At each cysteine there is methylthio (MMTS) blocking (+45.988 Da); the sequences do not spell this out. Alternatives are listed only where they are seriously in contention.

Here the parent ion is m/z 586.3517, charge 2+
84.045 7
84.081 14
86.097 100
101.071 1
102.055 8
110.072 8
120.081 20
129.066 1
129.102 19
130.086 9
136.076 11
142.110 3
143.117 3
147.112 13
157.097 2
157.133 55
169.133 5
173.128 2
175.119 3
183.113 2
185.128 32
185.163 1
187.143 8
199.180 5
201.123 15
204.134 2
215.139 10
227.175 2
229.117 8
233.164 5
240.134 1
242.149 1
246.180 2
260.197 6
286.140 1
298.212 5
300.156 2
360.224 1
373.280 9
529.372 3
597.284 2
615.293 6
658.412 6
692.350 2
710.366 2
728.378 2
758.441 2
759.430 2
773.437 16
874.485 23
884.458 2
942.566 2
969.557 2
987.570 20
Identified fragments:
  147.112 y1 +K
  260.197 y2 +I
  373.280 y3 +L
  529.372 y5 +GV
  658.412 y6 +E
  773.437 y7 +D
  874.485 y8 +T
  987.570 y9 +L
  185.128 b2 +AI
  298.212 b3 +L
  129.102 y1-H2O
  130.086 y1-NH3
  969.557 y9-H2O
  157.133 a2
  157.097 GV internal
  187.143 LT-CO internal
  199.180 IL-CO internal
  215.139 LT internal
  227.175 IL internal
  286.140 EGV internal
  84.045 imm. E-H2O
  84.081 imm. K-NH3
  86.097 imm. L/I
  102.055 imm. E
Hits: {"AILTDEGVLIK": "near certain, 99%"}
Monoisotopic mass: 1170.6860 Da | Precursor error: +2.4 ppm | From protein: Sphingoid long chain base kinase 4 (LCB4, Q12246) | Location: 9-19

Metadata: Species: Saccharomyces cerevisiae. The sample: material: whole cell lysate, affinity pulldown eluate; medium: YPD; time: mid-exponential phase. The digesting enzyme was trypsin. Source instrument: Q Exactive.